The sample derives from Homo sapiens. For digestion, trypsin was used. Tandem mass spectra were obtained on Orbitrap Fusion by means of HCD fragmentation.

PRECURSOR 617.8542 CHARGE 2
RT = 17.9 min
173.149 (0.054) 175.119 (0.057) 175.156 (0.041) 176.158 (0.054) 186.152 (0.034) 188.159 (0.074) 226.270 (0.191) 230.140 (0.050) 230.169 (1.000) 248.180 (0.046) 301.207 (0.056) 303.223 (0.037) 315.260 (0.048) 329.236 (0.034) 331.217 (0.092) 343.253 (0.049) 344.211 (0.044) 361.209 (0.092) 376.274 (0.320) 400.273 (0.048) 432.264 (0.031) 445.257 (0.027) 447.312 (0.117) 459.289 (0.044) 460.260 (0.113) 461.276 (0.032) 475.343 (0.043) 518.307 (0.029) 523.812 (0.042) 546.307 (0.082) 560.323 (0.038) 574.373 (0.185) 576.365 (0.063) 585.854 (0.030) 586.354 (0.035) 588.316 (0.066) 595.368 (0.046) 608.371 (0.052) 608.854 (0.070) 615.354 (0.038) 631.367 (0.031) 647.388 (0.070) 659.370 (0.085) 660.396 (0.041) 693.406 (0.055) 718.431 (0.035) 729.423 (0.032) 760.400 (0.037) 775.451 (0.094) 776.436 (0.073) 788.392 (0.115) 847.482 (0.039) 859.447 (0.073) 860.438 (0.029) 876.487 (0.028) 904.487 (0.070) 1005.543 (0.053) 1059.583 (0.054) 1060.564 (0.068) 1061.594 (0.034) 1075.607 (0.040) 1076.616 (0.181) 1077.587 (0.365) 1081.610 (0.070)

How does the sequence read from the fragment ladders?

The precursor ion (m/z 617.8542, charge 2+) has a neutral mass of 1233.694 Da.

The y series is read from the C-terminus and starts from water plus a proton (19.018):
y1 376.274: +357.256 = K(+229.16)
y2 447.312: +71.038 = A
y3 576.365: +129.053 = E
y4 647.388: +71.023 = A
y5 718.431: +71.043 = A
y6 775.451: +57.020 = G
y7 904.487: +129.036 = E
Beyond the last y ion, up to the whole peptide (MH+): 330.21 = T with the terminal +229.16

b-ion ladder, read starting at the N-terminus, from a single proton (1.007):
b1 331.217: +330.210 = T with the terminal +229.16
b2 460.260: +129.043 = E
b ion 588.316: +128.056 = perhaps Q, or A + G (order unknown)
b ion 788.392: +200.076 = perhaps A + E (order unknown)
b ion 859.447: +71.055 = A
Beyond the last b ion, up to the whole peptide (MH+, less water): 357.24 = K(+229.16)

Matched to [TMT6plex]-TEGAAEAK[TMT6plex], 1233.697 Da calc.

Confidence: 0.99
Labelled peaks: 376.274 y1; 447.312 y2; 576.365 y3; 647.388 y4; 718.431 y5; 775.451 y6; 904.487 y7; 331.217 b1; 460.260 b2; 588.316 b4; 788.392 b6; 859.447 b7; 303.223 a1; 432.264 a2; 560.323 a4; 760.400 a6; 608.854 parent-H2O^2; 230.169 tag ion